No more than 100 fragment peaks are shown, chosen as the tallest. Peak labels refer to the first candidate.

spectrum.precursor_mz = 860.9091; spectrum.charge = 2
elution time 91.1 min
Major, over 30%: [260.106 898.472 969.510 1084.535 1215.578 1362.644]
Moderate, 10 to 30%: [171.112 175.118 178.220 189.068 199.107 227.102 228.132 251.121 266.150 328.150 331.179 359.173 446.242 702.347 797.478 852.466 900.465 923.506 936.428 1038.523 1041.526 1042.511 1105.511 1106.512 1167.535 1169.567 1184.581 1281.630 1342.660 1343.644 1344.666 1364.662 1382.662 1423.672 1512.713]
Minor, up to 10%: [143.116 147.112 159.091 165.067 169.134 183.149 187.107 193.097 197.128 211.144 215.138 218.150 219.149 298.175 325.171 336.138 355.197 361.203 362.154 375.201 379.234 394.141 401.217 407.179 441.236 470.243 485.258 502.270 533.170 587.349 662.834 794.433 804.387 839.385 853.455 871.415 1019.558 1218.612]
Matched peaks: y1 +R = 175.118, y8 = 702.347, y9²⁺ +V = 401.217, y10 +P = 898.472, y11 +A = 969.510, y11²⁺ = 485.258, y12 +D = 1084.535, y13 +M = 1215.578, y14 +F = 1362.644, b2 +MG = 189.068, b3 +A = 260.106, b4 +V = 359.173, a4 = 331.179, GAV internal = 228.132, GAVF internal = 375.201, FMD internal = 394.141
Sequence: MGAVFMDAPVS[+27.9949]GGVGAAR
Reliability: moderate
Lower-ranked matches: none close
Precursor neutral mass: 1719.804 Da

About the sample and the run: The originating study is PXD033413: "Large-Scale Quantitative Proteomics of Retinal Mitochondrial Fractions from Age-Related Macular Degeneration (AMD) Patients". Material from Homo sapiens was analysed. Sample details: material: retinal pigment epithelium, organelle-enriched fraction; clinical group: no AMD (Minnesota Grading System stage 1). enzyme=trypsin. The measurements were made on Orbitrap Fusion Lumos.